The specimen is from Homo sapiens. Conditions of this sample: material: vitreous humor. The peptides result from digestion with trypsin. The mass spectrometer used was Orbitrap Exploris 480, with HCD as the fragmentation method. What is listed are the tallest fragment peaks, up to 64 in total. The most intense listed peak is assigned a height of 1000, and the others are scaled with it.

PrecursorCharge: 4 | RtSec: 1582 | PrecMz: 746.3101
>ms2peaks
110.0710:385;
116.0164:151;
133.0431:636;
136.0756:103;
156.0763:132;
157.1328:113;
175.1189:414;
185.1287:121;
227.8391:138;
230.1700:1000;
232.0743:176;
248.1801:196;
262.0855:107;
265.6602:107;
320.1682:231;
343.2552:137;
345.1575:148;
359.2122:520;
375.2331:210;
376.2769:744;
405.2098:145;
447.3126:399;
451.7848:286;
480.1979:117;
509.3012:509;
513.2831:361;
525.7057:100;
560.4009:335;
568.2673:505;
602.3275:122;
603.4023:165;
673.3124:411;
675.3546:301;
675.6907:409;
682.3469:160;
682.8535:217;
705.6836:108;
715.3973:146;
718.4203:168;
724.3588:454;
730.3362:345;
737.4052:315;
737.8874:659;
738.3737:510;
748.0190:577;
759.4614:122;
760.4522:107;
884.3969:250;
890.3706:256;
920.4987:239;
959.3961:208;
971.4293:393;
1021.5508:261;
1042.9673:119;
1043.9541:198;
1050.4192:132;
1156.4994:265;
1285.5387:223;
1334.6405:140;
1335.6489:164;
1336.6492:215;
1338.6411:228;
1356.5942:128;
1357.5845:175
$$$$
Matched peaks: Imm-C(cam) = 133.0431; Imm-Y = 136.0756; y(1) = 175.1189; intact tag = 230.1700; C[Carbamidomethyl]AL internal = 345.1575; b(1) = 359.2122; y(3) = 405.2098; b(3) = 513.2831; y(4) = 568.2673; b(4) = 673.3124; y(6) = 724.3588; b(5) = 730.3362; y(7) = 884.3969; b(6) = 890.3706; y(8) = 971.4293; b(7) = 1050.4192; y(10) = 1156.4994; y(11) = 1285.5387; y(12) = 1356.5942
Peptide candidates: {"[TMT6plex]-EPGC[Carbamidomethyl]GC[Carbamidomethyl]C[Carbamidomethyl]MTC[Carbamidomethyl]ALAEGQSC[Carbamidomethyl]GVYTER": "confident"}
Elemental formula: C114[13C]4H189N34[15N]O43S6; Calculated monoisotopic mass: 2981.2107 Da; Bond coverage: 15 of 23; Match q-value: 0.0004; Source protein: Insulin-like growth factor-binding protein 5 (IGFBP5, P24593); Organism: Homo sapiens; Observed mass: 2981.211 Da; Order not shown by the fragments: P2-G3, M8-L12, G15-Q16, G19-V20, T22-E23